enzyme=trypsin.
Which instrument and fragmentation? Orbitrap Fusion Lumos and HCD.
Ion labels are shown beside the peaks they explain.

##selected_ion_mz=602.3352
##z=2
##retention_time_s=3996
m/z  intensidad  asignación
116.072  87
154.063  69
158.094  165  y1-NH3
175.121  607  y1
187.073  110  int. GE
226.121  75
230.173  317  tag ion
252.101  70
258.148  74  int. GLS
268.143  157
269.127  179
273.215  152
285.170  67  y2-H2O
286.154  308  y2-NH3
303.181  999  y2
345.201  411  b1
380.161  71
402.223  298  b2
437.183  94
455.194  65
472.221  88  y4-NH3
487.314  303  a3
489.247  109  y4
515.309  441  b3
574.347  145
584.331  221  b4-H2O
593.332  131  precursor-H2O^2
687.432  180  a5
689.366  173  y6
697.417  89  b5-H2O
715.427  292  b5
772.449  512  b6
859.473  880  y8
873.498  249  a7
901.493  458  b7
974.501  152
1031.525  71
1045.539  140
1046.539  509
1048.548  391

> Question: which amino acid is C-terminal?
Arginine (R).

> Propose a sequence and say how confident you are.
[TMT6plex]-DGLSLGEQR
Assignment confidence: very strong, 99%
Other contenders: none close

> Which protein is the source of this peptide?
Extracellular solute-binding protein family 5 (Dhaf_1271, B8G1B3), residues 504 to 512.